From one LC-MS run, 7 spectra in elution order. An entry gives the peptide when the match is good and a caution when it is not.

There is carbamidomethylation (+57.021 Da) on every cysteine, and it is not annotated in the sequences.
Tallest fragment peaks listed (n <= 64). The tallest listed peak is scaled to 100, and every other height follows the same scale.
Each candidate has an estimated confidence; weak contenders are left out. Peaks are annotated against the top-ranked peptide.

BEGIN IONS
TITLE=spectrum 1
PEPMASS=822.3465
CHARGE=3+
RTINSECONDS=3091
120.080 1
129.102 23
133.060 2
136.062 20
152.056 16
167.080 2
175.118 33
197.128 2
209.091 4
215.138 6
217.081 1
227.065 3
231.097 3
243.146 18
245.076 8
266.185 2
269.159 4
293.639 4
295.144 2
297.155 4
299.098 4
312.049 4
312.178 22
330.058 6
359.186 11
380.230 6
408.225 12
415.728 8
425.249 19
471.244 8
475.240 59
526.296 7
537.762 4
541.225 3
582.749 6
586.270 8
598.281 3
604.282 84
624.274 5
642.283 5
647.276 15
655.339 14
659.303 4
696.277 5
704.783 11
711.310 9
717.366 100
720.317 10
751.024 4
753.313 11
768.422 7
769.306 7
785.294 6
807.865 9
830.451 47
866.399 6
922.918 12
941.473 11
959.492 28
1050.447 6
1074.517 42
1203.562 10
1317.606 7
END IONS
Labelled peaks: 717.366 (y5), 604.282 (y4), 475.240 (y3), 830.451 (y6), 1074.517 (y8), 175.118 (y1), 959.492 (y7), 312.178 (y2), 425.249 (b4-H3PO4), 243.146 (b2), 647.276 (b11-H3PO4 2+), 655.339 (b6-H3PO4), 922.918 (y15-H3PO4 2+), 704.783 (b12-H3PO4 2+), 753.313 (b6), 359.186 (y5 2+), 941.473 (y7-H2O), 1203.562 (y9), 807.865 (y13-H3PO4 2+), 245.076 (internal ED), 471.244 (y7-H2O 2+), 415.728 (y6 2+), 586.270 (y4-H2O), 1317.606 (y10), 526.296 (b5-H3PO4), 769.306 (b13-H3PO4 2+), 768.422 (b7-H3PO4), 866.399 (b7), 582.749 (b10-H3PO4 2+), 215.138 (internal IT), 1050.447 (b9-H3PO4), 624.274 (b5), 293.639 (y4-H2O 2+), 659.303 (y10 2+), 537.762 (y8 2+), 227.065 (internal ED-H2O), 231.097 (internal TE), 197.128 (internal IT-H2O), 217.081 (internal ED-CO)
First choice: KNS[Phospho]ITEIS[Phospho]DNEDELLEYHR (confidence 98%)
Precursor error: -0.8 ppm; Protein match: Pleckstrin homology-like domain family B member 1 (Phldb1, Q6PDH0)

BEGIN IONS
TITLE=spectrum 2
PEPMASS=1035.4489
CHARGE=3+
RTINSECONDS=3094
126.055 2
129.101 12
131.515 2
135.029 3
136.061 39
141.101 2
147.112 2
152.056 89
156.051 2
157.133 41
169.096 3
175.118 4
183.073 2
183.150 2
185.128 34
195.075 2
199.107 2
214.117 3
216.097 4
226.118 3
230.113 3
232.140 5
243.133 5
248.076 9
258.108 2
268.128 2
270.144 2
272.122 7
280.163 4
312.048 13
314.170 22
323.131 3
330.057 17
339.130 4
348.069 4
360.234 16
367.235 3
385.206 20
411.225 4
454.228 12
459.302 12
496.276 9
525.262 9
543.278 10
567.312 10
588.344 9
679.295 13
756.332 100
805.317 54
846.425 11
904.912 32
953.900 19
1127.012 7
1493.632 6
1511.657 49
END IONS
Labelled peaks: 805.317 (y14-H3PO4 2+), 157.133 (a2), 185.128 (b2), 314.170 (b3), 385.206 (b4), 953.900 (y17-H3PO4 2+), 360.234 (y3), 129.101 (y1-H2O), 459.302 (y4), 846.425 (y7), 543.278 (b6), 588.344 (y5), 525.262 (b6-H2O), 272.122 (internal EAA), 230.113 (internal AAS), 147.112 (y1)
First choice: ALEAASLSQQTPSLPGS[Phospho]DS[Phospho]EEEEEVGRK (confidence 85%)
Precursor error: -0.7 ppm; Protein match: Ribosomal RNA-processing protein 8 (Rrp8, Q9DB85)

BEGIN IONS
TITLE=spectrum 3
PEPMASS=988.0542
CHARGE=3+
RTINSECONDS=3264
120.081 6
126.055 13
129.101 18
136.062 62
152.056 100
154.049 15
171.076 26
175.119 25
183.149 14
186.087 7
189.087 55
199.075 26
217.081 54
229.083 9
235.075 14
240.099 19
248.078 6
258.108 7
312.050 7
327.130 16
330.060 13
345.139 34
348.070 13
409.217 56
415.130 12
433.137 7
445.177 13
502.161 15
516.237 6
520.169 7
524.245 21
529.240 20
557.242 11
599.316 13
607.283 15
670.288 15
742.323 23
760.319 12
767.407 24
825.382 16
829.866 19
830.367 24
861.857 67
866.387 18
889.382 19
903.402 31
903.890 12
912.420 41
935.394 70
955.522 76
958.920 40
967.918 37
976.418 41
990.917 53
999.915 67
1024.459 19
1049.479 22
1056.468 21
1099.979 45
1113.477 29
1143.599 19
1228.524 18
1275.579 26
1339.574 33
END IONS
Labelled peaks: 935.394 (y16-H3PO4 2+), 861.857 (y15-H3PO4 2+), 999.915 (y17-H3PO4 2+), 409.217 (y3), 189.087 (a2), 217.081 (b2), 1099.979 (y19-H3PO4 2+), 912.420 (y8-CH4SO), 976.418 (y8), 345.139 (b3), 1339.574 (y11), 1113.477 (y9), 1275.579 (y11-CH4SO), 175.119 (y1), 742.323 (y6), 1049.479 (y9-CH4SO), 1056.468 (y18-H3PO4 2+), 524.245 (y4), 240.099 (internal EQ-H2O), 889.382 (y7), 327.130 (b3-H2O), 825.382 (y7-CH4SO), 670.288 (y11 2+), 607.283 (y5-CH4SO), 235.075 (internal SM[Oxidation]), 557.242 (y9 2+), 258.108 (internal EQ), 186.087 (internal GQ), 120.081 (Imm-F)
First choice: SEQSSM[Oxidation]SIEFGQES[Phospho]PEHSFAM[Oxidation]DFSR (confidence 99%)
Precursor error: -2.1 ppm; Protein match: Microtubule-associated protein 1B (Map1b, B2RQQ5)

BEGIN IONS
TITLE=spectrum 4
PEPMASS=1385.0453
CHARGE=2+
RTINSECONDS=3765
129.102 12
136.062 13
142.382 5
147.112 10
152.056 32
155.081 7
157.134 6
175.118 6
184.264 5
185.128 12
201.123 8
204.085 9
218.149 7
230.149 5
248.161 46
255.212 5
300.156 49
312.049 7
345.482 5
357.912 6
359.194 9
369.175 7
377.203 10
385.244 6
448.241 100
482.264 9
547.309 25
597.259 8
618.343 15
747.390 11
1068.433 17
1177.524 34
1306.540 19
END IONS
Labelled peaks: 448.241 (y4), 300.156 (b3), 248.161 (y2), 1177.524 (y11), 547.309 (y5), 618.343 (y6), 129.102 (y1-H2O), 185.128 (b2), 747.390 (y7), 377.203 (y3), 147.112 (y1), 359.194 (y3-H2O), 482.264 (b5-H3PO4), 157.134 (a2), 230.149 (y2-H2O)
First choice: ALDIS[Phospho]LS[Phospho]SEEEEEGDEEEAVAETK (confidence 35%) or ALDIS[Phospho]LSS[Phospho]EEEEEGDEEEAVAETK (confidence 30%) or ALDISLS[Phospho]S[Phospho]EEEEEGDEEEAVAETK (confidence 30%)
Protein match: pre-rRNA 2'-O-ribose RNA methyltransferase FTSJ3 (Ftsj3, Q9DBE9)

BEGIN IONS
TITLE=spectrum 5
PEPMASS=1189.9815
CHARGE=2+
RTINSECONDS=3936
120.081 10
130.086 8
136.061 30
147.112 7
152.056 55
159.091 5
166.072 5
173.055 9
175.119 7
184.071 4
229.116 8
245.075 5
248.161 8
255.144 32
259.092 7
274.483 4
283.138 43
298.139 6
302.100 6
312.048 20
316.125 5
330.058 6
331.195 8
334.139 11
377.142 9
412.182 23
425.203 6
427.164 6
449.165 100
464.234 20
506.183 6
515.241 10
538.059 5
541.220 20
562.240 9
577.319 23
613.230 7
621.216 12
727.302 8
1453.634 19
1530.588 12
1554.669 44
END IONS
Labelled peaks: 1554.669 (y13), 283.138 (b3-H3PO4), 412.182 (b4-H3PO4), 577.319 (y5), 464.234 (y4), 541.220 (b5-H3PO4), 1453.634 (y12), 727.302 (b6-H3PO4), 248.161 (y2), 130.086 (y1-NH3), 147.112 (y1), 159.091 (Imm-W), 184.071 (b2-H3PO4)
First choice: NS[Phospho]VEEWTTEDWTEDLSETK (confidence 99%)
Precursor error: +0.4 ppm; Protein match: Ubiquitin-associated protein 2 (Ubap2, Q91VX2)

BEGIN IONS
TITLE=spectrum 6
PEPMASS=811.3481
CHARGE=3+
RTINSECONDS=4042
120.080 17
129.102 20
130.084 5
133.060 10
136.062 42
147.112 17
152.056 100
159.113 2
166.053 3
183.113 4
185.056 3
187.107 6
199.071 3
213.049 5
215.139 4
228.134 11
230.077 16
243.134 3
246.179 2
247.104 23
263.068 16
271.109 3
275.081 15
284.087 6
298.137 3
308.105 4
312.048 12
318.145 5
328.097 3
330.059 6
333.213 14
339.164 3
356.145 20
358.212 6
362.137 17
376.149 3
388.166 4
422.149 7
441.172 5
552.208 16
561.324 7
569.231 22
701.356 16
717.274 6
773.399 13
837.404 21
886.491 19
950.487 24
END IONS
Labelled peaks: 950.487 (y8), 569.231 (b5-H3PO4), 837.404 (y7), 129.102 (y1-H2O), 886.491 (y8-CH4SO), 147.112 (y1), 333.213 (y3), 773.399 (y7-CH4SO), 561.324 (y5), 130.084 (y1-NH3), 441.172 (b4-H3PO4), 246.179 (y2)
First choice: QQDS[Phospho]QPEEVM[Oxidation]DVLEM[Oxidation]VESVK (confidence 90%)
Precursor error: +2.2 ppm; Protein match: Pinin (Pnn, O35691)

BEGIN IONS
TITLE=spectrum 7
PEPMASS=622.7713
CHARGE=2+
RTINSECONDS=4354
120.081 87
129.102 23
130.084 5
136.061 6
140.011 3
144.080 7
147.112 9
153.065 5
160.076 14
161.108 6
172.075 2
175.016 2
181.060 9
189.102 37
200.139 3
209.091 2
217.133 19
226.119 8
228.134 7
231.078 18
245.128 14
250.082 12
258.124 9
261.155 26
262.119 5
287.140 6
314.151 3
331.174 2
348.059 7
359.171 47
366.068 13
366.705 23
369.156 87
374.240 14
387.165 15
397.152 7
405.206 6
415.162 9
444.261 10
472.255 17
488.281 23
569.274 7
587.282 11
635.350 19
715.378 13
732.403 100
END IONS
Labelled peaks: 732.403 (y6), 120.081 (Imm-F), 359.171 (internal PFN), 261.155 (y2), 366.705 (y6 2+), 488.281 (y4), 129.102 (y1-H2O), 217.133 (internal FP-CO), 635.350 (y5), 472.255 (internal PFNL), 374.240 (y3), 245.128 (internal FP), 715.378 (y6-NH3), 366.068 (b3), 181.060 (b2-H3PO4), 415.162 (b4-H3PO4), 147.112 (y1), 228.134 (internal NL), 348.059 (b3-H2O), 130.084 (y1-NH3), 262.119 (internal FN), 200.139 (internal NL-CO)
First choice: [Gln->pyro-Glu]-QS[Phospho]SFPFNLNK (confidence 75%) or [Gln->pyro-Glu]-QSS[Phospho]FPFNLNK (confidence 25%)
Protein match: Serine/threonine-protein phosphatase 2A 56 kDa regulatory subunit (Ppp2r5d, Q7TNL5)

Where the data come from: The sample analysed here came from Mus musculus. Sample conditions: strain: MMTV-PyMT tumour-derived cancer cells; material: cultured tumour epithelial cells; time: 2 days; extract: phosphopeptides (TiO2 enrichment). Digested with trypsin. Run on Q Exactive.